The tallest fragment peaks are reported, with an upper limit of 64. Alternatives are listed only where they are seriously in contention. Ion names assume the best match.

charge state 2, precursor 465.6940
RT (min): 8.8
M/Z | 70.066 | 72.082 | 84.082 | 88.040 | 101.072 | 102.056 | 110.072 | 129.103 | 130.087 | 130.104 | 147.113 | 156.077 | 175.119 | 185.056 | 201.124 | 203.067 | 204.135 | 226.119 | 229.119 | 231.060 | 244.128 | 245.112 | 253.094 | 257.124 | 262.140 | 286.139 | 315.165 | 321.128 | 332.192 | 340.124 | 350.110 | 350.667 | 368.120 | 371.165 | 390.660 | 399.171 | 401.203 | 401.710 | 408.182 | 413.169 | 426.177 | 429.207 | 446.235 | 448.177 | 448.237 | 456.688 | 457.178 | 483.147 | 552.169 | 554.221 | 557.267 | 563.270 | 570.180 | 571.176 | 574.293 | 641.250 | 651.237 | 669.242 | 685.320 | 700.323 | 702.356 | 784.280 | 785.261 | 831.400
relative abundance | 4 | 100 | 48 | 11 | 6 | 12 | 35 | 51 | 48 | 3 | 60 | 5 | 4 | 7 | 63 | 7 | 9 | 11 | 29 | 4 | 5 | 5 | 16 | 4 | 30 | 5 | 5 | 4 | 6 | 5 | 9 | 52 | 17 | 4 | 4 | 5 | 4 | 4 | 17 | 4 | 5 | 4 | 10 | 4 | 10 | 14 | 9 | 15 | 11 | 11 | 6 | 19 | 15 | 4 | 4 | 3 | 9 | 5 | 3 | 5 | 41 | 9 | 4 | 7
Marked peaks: 147.113 -> y1, 262.140 -> y2, 448.237 -> y4, 563.270 -> y5, 700.323 -> y6, 350.667 -> y6^2+, 408.182 -> y7^2+, 231.060 -> b2, 368.120 -> b3, 483.147 -> b4, 570.180 -> b5, 669.242 -> b6, 784.280 -> b7, 129.103 -> y1-H2O, 130.087 -> y1-NH3, 244.128 -> y2-H2O, 245.112 -> y2-NH3, 399.171 -> y7-H2O^2+, 350.110 -> b3-H2O, 552.169 -> b5-H2O, 651.237 -> b6-H2O, 88.040 -> a1, 203.067 -> a2, 340.124 -> a3, 641.250 -> a6, 456.688 -> p-H2O^2+, 457.178 -> p-NH3^2+, 253.094 -> DH internal, 72.082 -> immonium V, 84.082 -> immonium K-NH3, 110.072 -> immonium H, 130.104 -> y1-H2O M+1
Interpretation: DDHDSVDK (99%)
Modifications: none; Molecular formula: C36H55N11O18; Calculated mass: 929.3727 Da; Explained intensity: 69%; Neutral mass: 929.373 Da; Specificity: one end was not made by the enzyme; Order taken from the database: none

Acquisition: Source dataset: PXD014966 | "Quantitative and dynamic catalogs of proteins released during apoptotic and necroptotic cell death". Origin (species): Homo sapiens. Enzyme used for proteolysis: trypsin. Which fragmentation method? HCD.